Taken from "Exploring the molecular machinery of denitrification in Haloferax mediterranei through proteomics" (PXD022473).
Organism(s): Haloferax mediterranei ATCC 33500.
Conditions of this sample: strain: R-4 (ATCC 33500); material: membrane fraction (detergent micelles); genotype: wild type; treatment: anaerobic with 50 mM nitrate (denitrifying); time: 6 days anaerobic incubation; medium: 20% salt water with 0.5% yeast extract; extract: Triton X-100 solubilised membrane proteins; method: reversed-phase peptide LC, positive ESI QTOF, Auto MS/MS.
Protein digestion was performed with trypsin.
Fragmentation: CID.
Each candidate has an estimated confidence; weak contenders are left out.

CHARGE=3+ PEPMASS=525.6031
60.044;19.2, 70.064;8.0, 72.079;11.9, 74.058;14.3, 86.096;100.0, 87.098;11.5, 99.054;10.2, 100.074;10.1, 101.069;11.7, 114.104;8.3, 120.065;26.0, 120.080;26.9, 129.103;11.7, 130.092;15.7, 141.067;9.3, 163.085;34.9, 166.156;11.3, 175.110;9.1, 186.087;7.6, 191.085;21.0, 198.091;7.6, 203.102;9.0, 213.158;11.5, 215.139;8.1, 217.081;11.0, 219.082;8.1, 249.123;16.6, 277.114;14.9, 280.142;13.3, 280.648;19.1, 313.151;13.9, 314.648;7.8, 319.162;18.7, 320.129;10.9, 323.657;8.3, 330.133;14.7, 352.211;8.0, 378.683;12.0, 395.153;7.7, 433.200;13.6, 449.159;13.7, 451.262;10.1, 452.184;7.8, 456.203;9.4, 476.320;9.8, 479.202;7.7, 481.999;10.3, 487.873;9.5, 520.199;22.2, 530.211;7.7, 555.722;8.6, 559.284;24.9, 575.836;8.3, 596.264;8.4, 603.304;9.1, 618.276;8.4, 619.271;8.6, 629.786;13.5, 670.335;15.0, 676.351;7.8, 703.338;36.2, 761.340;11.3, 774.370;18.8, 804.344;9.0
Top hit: TTDGVLTIAGSPASER
Estimated confidence: fairly high
Calculated mass: 1573.7948 Da
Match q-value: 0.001
Protein match: Type I phosphodiesterase/nucleotide pyrophosphatase (HFX_1586, I3R4Y2)
Residues: 116-131
Organism: Haloferax mediterranei
Neutral mass: 1573.787 Da
Order taken from the database: D3-I8, P12-R16
Assignments:
  60.044 imm. S
  70.064 imm. P
  72.079 imm. V
  86.096 imm. L/I
  87.098 imm. L/I iso1
  175.110 a2
  203.102 b2
  280.142 y5++
  313.151 AGSP internal
  314.648 y6-H2O++
  323.657 y6++
  378.683 y8-H2O++
  456.203 b5-H2O
  559.284 y5
  670.335 b7-H2O
  703.338 y7
  774.370 y8